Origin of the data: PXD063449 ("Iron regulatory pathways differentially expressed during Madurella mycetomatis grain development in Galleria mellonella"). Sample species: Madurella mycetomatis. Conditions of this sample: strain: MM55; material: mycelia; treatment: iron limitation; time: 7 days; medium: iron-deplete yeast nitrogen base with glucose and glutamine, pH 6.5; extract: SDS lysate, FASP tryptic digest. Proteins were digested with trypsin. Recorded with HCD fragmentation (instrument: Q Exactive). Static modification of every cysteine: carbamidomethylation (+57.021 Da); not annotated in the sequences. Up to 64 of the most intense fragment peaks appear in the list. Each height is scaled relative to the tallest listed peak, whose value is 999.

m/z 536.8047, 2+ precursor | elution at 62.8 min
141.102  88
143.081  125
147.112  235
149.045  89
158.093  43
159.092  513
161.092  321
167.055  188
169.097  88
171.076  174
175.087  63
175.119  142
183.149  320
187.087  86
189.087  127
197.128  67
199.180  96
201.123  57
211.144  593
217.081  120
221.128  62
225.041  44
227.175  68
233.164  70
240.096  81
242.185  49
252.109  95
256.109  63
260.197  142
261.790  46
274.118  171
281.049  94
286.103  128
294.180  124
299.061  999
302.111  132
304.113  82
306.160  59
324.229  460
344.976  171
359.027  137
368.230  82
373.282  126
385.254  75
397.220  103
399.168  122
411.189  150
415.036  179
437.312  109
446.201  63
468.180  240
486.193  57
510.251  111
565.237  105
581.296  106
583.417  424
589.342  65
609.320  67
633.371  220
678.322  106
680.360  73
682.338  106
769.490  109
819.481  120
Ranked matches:
1. TSDWPLLLK, very strong
Mods: none | Chemical formula: C51H81N11O14 | Theoretical neutral mass: 1071.5964 Da | Bonds covered: 6 of 8 | From protein: H/ACA ribonucleoprotein complex subunit CBF5 (MMYC01_200380, A0A175WHI7) | Location: 32-40 | Precursor neutral mass: 1071.595 Da | Peptide ends: one end was not made by the enzyme
Assignments: 159.092 -> imm. W; 324.229 -> PLL internal; 583.417 -> y5; 161.092 -> a2; 147.112 -> y1; 171.076 -> b2-H2O; 260.197 -> y2; 286.103 -> b3-H2O; 189.087 -> b2; 373.282 -> y3; 399.168 -> DWP internal; 437.312 -> PLLL internal; 769.490 -> y6; 397.220 -> WPL internal; 304.113 -> b3; 385.254 -> y6++; 242.185 -> y2-H2O